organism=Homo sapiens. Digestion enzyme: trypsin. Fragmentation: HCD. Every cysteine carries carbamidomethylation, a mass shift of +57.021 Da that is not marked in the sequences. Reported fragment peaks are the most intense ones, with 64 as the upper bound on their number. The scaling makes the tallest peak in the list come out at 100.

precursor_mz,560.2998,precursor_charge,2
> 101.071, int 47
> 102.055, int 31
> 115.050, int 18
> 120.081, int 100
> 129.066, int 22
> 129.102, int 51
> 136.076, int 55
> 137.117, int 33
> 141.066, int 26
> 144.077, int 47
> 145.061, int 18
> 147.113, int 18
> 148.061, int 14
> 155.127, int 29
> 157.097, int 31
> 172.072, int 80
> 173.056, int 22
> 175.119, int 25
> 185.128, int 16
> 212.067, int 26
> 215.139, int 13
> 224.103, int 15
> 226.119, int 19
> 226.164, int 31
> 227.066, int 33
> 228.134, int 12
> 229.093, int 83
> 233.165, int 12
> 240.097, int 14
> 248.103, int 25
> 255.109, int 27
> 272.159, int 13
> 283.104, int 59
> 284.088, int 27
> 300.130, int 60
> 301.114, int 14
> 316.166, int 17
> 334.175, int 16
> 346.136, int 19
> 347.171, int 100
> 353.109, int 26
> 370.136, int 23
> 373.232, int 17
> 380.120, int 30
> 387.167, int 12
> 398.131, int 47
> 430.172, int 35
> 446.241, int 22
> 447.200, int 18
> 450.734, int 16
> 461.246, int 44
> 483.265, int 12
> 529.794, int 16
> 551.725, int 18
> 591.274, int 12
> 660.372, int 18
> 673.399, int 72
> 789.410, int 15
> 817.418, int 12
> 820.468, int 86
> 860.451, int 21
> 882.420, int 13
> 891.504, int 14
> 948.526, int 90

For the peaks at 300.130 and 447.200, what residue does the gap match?
Here the gap is 147.070, a match for phenylalanine (F) with its residue mass of 147.068.

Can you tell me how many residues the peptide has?
It contains 10 residues.

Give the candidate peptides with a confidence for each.
[+43.0058]-QGAFLVNTAR
Confidence: very high, 99%

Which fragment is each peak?
101.071,immonium Q
120.081,immonium F
129.066,GA internal
144.077,a1
172.072,b1
175.119,y1
212.067,b2-NH3
229.093,b2
283.104,b3-NH3
300.130,b3
430.172,b4-NH3
447.200,b4
461.246,y4
673.399,y6
820.468,y7
891.504,y8
948.526,y9

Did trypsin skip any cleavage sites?
Zero.